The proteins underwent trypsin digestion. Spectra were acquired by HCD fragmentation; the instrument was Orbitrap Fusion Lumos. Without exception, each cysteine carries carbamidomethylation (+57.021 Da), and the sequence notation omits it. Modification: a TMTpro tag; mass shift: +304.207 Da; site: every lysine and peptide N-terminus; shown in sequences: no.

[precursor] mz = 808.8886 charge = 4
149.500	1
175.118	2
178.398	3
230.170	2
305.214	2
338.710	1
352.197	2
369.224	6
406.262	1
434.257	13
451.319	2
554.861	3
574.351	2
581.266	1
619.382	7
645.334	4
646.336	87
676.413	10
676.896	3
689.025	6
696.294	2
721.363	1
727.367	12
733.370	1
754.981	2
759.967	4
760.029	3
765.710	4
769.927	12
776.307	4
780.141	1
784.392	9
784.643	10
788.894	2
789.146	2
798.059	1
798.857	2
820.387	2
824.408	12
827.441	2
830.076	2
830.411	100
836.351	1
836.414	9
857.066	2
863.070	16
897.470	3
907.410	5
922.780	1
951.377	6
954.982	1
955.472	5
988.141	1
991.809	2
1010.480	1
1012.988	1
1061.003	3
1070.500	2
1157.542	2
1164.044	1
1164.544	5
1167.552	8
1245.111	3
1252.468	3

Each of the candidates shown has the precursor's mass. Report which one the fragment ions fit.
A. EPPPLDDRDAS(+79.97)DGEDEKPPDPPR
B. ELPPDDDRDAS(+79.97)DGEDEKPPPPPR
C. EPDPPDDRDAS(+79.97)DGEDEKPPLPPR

(C)

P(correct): 99%
Fragment assignments: 175.12 -> y1, 305.21 -> cleaved tag, 338.71 -> y6²⁺, 352.20 -> y3-NH3, 369.22 -> y3, 406.26 -> a1, 434.26 -> b1, 554.86 -> y7²⁺, 581.27 -> int PPDDR, 619.38 -> y8²⁺, 646.34 -> b3, 676.41 -> y6, 676.90 -> y9²⁺, 696.29 -> int PPDDRD, 760.03 -> y17³⁺, 769.93 -> y11²⁺, 784.39 -> precursor-H3PO4⁴⁺, 784.64 -> precursor-H3PO4⁴⁺+i, 798.86 -> b12-H3PO4²⁺, 827.44 -> y12²⁺, 863.07 -> y20³⁺, 897.47 -> y14-H3PO4²⁺, 954.98 -> y15-H3PO4²⁺, 955.47 -> b6, 1070.50 -> b7, 1245.11 -> y20-H3PO4²⁺